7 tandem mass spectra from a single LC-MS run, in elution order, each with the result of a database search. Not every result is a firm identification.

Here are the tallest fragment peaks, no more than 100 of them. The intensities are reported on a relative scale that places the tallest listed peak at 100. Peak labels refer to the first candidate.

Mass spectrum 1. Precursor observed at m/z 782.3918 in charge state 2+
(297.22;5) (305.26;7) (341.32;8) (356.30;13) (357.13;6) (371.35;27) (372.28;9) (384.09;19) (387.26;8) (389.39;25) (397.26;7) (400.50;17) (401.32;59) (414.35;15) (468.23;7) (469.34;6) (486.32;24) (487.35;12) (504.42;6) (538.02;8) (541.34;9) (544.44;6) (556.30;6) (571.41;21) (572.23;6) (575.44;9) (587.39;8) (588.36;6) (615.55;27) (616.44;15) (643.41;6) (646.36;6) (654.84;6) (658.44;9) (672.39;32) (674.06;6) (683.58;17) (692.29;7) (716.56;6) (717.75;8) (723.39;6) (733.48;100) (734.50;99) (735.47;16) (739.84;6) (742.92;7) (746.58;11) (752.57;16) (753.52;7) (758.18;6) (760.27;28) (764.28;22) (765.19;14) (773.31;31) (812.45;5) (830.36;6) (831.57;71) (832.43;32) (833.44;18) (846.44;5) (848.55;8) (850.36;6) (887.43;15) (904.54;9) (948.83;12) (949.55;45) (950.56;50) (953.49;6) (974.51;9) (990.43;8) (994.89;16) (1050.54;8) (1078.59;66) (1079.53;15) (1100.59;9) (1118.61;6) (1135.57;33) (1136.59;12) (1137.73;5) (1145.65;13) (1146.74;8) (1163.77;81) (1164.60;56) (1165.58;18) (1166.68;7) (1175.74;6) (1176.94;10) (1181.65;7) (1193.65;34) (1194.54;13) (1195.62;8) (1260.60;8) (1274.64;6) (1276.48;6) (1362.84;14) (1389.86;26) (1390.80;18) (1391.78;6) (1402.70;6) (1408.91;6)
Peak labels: 401.32 y3 +PQ(+0.98)R | 571.41 y5 +GI | 734.50 y6 +Y | 848.55 y7 +N | 949.55 y8 +T | 1078.59 y9 +E | 1193.65 y10 +D | 371.35 b3 +LTR | 486.32 b4 +D | 615.55 b5 +E | 1050.54 b9 | 1163.77 b10 +I | 1260.60 b11 +P | 1389.86 b12 +Q(+0.98) | 812.45 b7-H2O | 1145.65 b10-H2O | 587.39 a5 | 773.31 precursor-H2O 2+ | 372.28 b3 isotope | 572.23 y5 isotope | 735.47 y6 isotope | 1079.53 y9 isotope | 1146.74 b10-H2O isotope | 1164.60 b10 isotope | 1194.54 y10 isotope | 1390.80 b12 isotope
Proposed sequence: LTRDETNYGIPQ(+0.98)R
How sure: very strong

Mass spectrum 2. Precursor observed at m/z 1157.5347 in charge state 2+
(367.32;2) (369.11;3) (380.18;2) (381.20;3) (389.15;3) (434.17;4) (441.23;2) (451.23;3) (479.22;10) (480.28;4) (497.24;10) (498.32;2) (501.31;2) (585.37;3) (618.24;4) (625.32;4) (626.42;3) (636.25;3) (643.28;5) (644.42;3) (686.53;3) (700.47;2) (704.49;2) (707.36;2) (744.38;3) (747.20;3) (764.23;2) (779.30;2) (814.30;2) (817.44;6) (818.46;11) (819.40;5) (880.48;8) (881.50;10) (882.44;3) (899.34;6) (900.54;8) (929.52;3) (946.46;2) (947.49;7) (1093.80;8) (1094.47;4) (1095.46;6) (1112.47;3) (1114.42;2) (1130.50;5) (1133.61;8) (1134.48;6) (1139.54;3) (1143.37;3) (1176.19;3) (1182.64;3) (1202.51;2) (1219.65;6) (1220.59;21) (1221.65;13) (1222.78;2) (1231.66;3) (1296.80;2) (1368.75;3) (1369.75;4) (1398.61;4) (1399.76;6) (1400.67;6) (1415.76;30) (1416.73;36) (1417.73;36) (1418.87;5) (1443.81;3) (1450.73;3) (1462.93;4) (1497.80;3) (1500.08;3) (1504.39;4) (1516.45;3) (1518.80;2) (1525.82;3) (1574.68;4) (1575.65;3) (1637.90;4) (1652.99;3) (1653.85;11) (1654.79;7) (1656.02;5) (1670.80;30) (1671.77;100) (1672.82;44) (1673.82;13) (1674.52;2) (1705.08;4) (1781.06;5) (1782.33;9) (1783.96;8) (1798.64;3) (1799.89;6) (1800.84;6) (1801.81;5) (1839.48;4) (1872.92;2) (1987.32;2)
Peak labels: 389.15 y3 +NQK | 704.49 y6 +N(+0.98)AE | 818.46 y7 +N | 947.49 y8 +E | 1133.61 y9 +W | 1220.59 y10 +S | 1416.73 y12 +PV | 1671.77 y15 +PGT | 1799.89 y16 +Q | 900.54 y16 2+ | 643.28 b6 | 501.31 y4-NH3 | 929.52 y8-H2O | 1202.51 y10-H2O | 1398.61 y12-H2O | 1399.76 y12-NH3 | 1653.85 y15-H2O | 497.24 b5-H2O | 625.32 b6-H2O | 880.48 b9-H2O | 881.50 b9-NH3 | 819.40 y7 isotope | 882.44 b9-NH3 isotope | 1134.48 y9 isotope | 1221.65 y10 isotope | 1400.67 y12-NH3 isotope | 1417.73 y12 isotope | 1672.82 y15 isotope | 1800.84 y16 isotope
Proposed sequence: EQASVQPGTPVSWENN(+0.98)AENQK
How sure: very weak
Alternatives: EQASVQPGTPVSWEN(+0.98)NAENQK - very weak; EQASVQPGTPVSWENNAENQ(+0.98)K - very weak; EQASVQPGTPVSWENNAEN(+0.98)QK - very weak

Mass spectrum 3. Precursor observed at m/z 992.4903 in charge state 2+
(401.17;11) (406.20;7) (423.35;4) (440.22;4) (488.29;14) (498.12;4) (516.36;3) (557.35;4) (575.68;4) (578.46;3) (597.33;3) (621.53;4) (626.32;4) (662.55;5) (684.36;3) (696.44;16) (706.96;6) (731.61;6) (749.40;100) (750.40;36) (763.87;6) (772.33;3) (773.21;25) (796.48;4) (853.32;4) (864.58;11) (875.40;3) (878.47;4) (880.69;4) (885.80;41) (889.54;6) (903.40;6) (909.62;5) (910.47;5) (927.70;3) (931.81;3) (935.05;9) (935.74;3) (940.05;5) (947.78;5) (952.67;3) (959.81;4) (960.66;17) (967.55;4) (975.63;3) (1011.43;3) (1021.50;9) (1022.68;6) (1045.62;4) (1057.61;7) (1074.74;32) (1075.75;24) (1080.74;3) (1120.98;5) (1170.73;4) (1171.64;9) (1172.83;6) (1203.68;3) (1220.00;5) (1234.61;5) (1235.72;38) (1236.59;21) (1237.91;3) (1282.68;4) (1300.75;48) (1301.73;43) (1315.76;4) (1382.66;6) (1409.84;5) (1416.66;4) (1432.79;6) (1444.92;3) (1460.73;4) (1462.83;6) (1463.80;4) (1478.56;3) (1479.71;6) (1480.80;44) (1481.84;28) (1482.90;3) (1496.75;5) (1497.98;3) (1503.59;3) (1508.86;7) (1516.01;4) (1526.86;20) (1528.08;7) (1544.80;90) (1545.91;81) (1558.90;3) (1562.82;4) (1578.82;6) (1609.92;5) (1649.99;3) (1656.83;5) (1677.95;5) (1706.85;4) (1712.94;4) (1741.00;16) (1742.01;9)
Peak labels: 488.29 y4 | 662.55 y6 +SS | 749.40 y7 +S | 864.58 y8 +D | 1074.74 y10 +PI | 1203.68 y11 +Q(+0.98) | 1300.75 y12 +P | 1544.80 y14 +PM(+15.99) | 773.21 y14 2+ | 885.80 y16 2+ +PK | 935.05 y17 2+ +V | 440.22 b4 | 684.36 b6 +PM(+15.99) | 910.47 b8 +PQ(+0.98) | 1235.72 b11 +PID | 1409.84 b13 +SS | 1496.75 b14 +S | 1741.00 b16 +PF | 557.35 y5-H2O | 960.66 y9-NH3 | 1057.61 y10-NH3 | 1282.68 y12-H2O | 1526.86 y14-H2O | 423.35 b4-NH3 | 696.44 b13-H2O 2+ | 1479.71 b14-NH3 | 750.40 y7 isotope | 1075.75 y10 isotope | 1236.59 b11 isotope | 1301.73 y12 isotope | 1545.91 y14 isotope | 1742.01 b16 isotope
Proposed sequence: DVPKPM(+15.99)PQ(+0.98)PIDSSSPFPK
How sure: strong

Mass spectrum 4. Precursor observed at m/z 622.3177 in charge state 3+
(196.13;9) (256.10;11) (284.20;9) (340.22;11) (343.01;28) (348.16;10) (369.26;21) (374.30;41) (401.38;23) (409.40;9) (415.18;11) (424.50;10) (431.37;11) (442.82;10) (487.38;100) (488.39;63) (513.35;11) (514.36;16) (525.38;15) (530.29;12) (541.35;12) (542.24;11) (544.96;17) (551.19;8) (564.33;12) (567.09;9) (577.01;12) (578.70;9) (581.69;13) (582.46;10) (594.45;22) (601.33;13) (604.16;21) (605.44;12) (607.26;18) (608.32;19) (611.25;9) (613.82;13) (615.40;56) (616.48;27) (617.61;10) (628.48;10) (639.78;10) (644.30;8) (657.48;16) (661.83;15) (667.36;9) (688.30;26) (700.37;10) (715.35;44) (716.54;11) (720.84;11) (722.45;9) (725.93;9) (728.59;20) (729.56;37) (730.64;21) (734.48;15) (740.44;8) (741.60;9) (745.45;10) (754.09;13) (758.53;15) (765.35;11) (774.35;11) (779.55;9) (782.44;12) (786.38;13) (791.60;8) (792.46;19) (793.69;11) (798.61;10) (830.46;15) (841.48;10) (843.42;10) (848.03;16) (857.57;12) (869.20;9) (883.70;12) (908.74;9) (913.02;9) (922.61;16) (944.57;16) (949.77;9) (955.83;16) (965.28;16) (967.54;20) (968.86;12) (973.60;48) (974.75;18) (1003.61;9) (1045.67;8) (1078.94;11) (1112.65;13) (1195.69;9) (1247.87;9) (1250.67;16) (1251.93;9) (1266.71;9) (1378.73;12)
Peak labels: 374.30 y3 +QAR | 487.38 y4 +L | 615.40 y5 +Q | 728.59 y6 +L | 857.57 y7 +Q(+0.98) | 944.57 y8 +S | 848.03 y16 2+ | 513.35 b6 | 657.48 b8 +SG | 758.53 b9 +T | 1250.67 b13 | 1378.73 b14 +Q | 740.44 b9-H2O | 616.48 y5 isotope
Proposed sequence: GLPSASSGTYSQ(+0.98)LQLQAR
How sure: moderate
Alternatives: GLPSASSGTYSQLQ(+0.98)LQAR - very weak

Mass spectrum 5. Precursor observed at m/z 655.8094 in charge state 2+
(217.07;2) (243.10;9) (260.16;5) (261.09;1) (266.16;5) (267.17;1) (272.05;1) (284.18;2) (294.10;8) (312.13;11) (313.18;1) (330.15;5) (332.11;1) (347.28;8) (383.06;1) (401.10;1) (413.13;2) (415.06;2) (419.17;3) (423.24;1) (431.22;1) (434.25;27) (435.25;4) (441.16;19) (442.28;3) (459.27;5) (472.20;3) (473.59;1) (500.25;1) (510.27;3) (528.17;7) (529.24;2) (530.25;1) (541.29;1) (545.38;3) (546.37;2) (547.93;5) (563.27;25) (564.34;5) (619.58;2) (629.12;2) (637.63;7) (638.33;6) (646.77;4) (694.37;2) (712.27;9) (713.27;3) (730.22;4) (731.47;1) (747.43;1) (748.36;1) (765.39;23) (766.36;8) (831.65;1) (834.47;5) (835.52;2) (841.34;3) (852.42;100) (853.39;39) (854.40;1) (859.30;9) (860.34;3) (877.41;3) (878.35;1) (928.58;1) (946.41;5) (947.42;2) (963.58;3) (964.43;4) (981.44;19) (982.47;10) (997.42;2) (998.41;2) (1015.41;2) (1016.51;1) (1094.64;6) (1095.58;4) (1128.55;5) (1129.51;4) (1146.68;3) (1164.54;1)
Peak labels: 260.16 y2 +LK | 347.28 y3 +S | 434.25 y4 +S | 563.27 y5 +E | 765.39 y6 +W(+15.99) | 852.42 y7 +S | 981.44 y8 +E | 1094.64 y9 +L | 547.93 y9 2+ | 330.15 b3 +ESL | 459.27 b4 +E | 877.41 b7 +SW(+15.99)E | 243.10 y2-NH3 | 545.38 y5-H2O | 834.47 y7-H2O | 963.58 y8-H2O | 312.13 b3-H2O | 441.16 b4-H2O | 528.17 b5-H2O | 730.22 b6-H2O | 859.30 b7-H2O | 946.41 b8-H2O | 646.77 precursor-H2O 2+ | 435.25 y4 isotope | 442.28 b4-H2O isotope | 529.24 b5-H2O isotope | 564.34 y5 isotope | 766.36 y6 isotope | 835.52 y7-H2O isotope | 853.39 y7 isotope | 860.34 b7-H2O isotope | 878.35 b7 isotope | 947.42 b8-H2O isotope | 982.47 y8 isotope | 1095.58 y9 isotope
Proposed sequence: ESLESW(+15.99)ESSLK
How sure: strong

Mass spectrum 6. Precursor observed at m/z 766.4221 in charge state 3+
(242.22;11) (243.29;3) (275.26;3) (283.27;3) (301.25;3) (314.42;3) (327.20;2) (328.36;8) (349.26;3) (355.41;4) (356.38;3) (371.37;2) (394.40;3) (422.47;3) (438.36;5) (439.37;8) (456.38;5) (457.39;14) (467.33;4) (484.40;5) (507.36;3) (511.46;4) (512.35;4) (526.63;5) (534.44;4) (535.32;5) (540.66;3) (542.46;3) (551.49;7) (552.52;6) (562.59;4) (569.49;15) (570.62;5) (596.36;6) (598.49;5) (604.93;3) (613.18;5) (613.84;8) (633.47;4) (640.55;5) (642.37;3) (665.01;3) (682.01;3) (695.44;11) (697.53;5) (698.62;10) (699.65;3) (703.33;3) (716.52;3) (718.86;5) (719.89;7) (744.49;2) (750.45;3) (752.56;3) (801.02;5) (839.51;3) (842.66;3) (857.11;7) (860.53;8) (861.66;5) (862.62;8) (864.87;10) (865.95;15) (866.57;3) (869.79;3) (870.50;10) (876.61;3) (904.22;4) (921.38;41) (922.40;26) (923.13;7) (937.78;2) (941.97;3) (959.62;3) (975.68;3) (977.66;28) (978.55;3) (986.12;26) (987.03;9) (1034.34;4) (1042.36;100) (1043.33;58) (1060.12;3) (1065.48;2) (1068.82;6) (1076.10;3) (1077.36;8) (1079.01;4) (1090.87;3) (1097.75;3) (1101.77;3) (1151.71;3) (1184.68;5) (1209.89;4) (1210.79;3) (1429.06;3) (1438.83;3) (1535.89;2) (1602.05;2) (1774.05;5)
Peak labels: 275.26 y2 +QK | 511.46 y4 +HV | 640.55 y5 +E | 870.50 y7 +TQ(+0.98) | 1097.75 y9 +NL | 801.02 y13 2+ | 864.87 y14 2+ +Q | 921.38 y15 2+ +I | 1042.36 y17 2+ +LQ | 695.44 y17 3+ | 328.36 b3 +TIL | 456.38 b4 +Q | 569.49 b5 +I | 697.53 b6 +Q | 860.53 b7 +Y | 959.62 b8 +V | 1076.10 b18 2+ | 438.36 b4-H2O | 439.37 b4-NH3 | 551.49 b5-H2O | 842.66 b7-H2O | 570.62 b5 isotope | 861.66 b7 isotope
Proposed sequence: TILQIQYVLQNLTQ(+0.98)EHVQK
How sure: weak
Alternatives: TILQIQYVLQ(+0.98)NLTQEHVQK - very weak; TILQIQYVLQN(+0.98)LTQEHVQK - very weak; TILQIQYVLQNLTQEHVQ(+0.98)K - very weak

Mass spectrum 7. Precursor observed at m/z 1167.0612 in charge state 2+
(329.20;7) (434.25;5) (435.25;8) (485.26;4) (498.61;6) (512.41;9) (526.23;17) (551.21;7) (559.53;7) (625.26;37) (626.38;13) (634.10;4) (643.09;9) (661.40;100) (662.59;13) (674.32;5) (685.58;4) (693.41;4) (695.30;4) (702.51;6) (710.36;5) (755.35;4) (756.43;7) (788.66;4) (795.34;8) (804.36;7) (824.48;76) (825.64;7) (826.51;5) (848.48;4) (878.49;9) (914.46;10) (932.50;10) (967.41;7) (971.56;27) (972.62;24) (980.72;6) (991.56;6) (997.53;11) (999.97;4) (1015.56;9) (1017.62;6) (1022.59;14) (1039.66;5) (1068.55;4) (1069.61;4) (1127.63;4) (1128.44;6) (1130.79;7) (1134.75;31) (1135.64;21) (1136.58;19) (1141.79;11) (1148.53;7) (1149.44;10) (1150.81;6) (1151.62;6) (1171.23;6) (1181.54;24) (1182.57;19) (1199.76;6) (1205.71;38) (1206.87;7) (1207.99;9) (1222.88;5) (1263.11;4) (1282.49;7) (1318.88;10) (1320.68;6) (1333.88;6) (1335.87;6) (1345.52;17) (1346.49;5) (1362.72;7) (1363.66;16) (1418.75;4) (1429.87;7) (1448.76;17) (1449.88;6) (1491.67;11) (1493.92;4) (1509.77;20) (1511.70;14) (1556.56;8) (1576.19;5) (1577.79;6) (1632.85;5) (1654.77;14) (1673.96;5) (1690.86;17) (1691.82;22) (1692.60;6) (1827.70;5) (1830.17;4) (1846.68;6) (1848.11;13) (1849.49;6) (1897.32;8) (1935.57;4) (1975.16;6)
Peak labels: 435.25 y3 +LFR | 661.40 y5 +PE | 824.48 y6 +Y | 971.56 y7 +F | 1134.75 y8 +Y | 1205.71 y9 +A | 1318.88 y10 +L | 1690.86 y13 +N(+0.98)QE | 980.72 y16 2+ +IGV | 1015.56 b9 | 1128.44 b10 +L | 1199.76 b11 +A | 1362.72 b12 +Y | 1509.77 b13 +F | 1429.87 y11-H2O | 526.23 b5-H2O | 625.26 b6-H2O | 997.53 b9-H2O | 1181.54 b11-H2O | 1491.67 b13-H2O | 1654.77 b14-H2O | 626.38 b6-H2O isotope | 662.59 y5 isotope | 825.64 y6 isotope | 1135.64 y8 isotope | 1206.87 y9 isotope
Proposed sequence: EPM(+15.99)IGVN(+0.98)QELAYFYPELFR
How sure: moderate
Alternatives: EPM(+15.99)IGVNQ(+0.98)ELAYFYPELFR - very weak

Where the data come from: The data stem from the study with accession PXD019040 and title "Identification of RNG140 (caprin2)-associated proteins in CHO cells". The analysed material came from Rattus norvegicus. Anti-GFP agarose immunoprecipitation from cell lysates, PBS washes, SDS-PAGE with Coomassie staining, excision of gel slices, in-gel trypsin digestion, LC-MS/MS on an LTQ Orbitrap Elite. Recorded for this sample: strain: CHO; material: cells; genotype: stable expression of RNG140-GFP; treatment: anti-GFP immunoprecipitation; extract: immunoprecipitate, in-gel trypsin digest. Protein digestion was performed with trypsin. These spectra were measured on LTQ Orbitrap Elite. Fragment tolerance: 0.5 m/z.